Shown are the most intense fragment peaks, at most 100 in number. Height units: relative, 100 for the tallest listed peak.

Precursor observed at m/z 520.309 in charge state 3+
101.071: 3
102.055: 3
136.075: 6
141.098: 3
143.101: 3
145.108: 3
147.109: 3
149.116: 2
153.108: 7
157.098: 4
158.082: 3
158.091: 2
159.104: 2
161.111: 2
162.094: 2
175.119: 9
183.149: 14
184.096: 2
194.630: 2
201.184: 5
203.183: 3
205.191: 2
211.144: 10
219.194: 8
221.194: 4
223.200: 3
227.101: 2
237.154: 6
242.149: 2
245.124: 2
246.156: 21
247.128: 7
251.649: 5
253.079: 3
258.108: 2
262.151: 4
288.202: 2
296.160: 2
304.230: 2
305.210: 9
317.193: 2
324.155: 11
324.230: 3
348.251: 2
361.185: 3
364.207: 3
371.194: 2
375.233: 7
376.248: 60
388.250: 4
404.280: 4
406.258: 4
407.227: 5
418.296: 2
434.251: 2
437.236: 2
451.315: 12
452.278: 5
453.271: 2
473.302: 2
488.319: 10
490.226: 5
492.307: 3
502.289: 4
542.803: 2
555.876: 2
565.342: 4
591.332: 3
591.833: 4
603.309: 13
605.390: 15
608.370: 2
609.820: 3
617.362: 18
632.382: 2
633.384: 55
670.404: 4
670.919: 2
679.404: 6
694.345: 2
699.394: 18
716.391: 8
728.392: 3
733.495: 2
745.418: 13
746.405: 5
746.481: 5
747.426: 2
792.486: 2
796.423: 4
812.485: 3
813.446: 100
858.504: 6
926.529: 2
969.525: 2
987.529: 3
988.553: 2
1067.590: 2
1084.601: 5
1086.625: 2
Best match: (itraq8)-TNIIPIIEDAR
Match confidence: 0.99
Chemical formula: C62[13C]7H119N18[15N]O21
Theoretical neutral mass: 1557.9033 Da
Backbone bonds with an ion: 9 of 10
Species: Phaeodactylum tricornutum
Precursor neutral mass: 1557.905 Da
Order taken from the database: N2-I3
Explained peaks: 175.119: y(1) | 246.156: y(2) | 361.185: y(3) | 490.226: y(4) | 603.309: y(5) | 716.391: y(6) | 813.446: y(7) | 407.227: y(7)++ | 926.529: y(8) | 406.258: b(1) | 633.384: b(3) | 158.091: y(1)-NH3 | 796.423: y(7)-NH3 | 502.289: b(2)-H2O | 492.307: a(2) | 605.390: a(3) | 324.230: internal IIP | 453.271: internal PIIE | 102.055: imm. E | 305.210: intact tag

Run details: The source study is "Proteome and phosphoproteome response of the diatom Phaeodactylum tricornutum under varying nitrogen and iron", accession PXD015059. organism=Phaeodactylum tricornutum. The sample: material: cells. Peptides were generated by digestion with trypsin. The peptides were measured on LTQ Orbitrap Velos.